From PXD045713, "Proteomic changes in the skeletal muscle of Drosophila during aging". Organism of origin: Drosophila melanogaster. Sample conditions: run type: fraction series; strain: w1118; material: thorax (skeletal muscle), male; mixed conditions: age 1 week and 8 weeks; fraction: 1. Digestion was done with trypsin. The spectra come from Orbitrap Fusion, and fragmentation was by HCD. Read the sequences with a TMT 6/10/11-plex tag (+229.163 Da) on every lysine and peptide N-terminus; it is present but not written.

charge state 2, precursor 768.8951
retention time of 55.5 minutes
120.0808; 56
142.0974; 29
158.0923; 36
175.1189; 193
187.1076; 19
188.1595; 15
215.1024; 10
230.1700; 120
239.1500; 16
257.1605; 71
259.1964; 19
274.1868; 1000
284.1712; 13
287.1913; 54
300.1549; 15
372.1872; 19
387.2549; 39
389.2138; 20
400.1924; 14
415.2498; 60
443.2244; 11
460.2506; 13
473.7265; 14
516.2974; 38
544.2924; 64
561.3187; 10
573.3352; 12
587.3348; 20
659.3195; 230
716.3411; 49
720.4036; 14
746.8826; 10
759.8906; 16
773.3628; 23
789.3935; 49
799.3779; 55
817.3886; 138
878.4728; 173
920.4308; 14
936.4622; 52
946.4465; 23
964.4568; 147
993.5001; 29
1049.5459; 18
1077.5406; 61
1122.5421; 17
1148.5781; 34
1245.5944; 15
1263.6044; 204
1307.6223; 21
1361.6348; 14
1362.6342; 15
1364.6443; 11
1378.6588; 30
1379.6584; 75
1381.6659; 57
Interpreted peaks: 175.1189 -> y1, 274.1868 -> y2, 389.2138 -> y3, 460.2506 -> y4, 573.3352 -> y5, 720.4036 -> y6, 878.4728 -> y8, 993.5001 -> y9, 1122.5421 -> y10, 287.1913 -> b1, 415.2498 -> b2, 544.2924 -> b3, 659.3195 -> b4, 716.3411 -> b5, 817.3886 -> b6, 964.4568 -> b7, 1077.5406 -> b8, 1148.5781 -> b9, 1263.6044 -> b10, 158.0923 -> y1-NH3, 257.1605 -> y2-NH3, 372.1872 -> y3-NH3, 443.2244 -> y4-NH3, 799.3779 -> b6-H2O, 946.4465 -> b7-H2O, 1245.5944 -> b10-H2O, 259.1964 -> a1, 387.2549 -> a2, 516.2974 -> a3, 789.3935 -> a6, 936.4622 -> a7, 1049.5459 -> a8, 759.8906 -> parent-H2O 2+, 187.1076 -> int DV-CO, 215.1024 -> int DV, 300.1549 -> int LAD, 120.0808 -> F immonium, 230.1700 -> intact tag
Leading candidate: GQEDGTFLADVR - 99%
PTMs: only the fixed ones; Theoretical neutral mass: 1535.7783 Da; Matched intensity: 89%; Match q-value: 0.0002; Observed mass: 1535.776 Da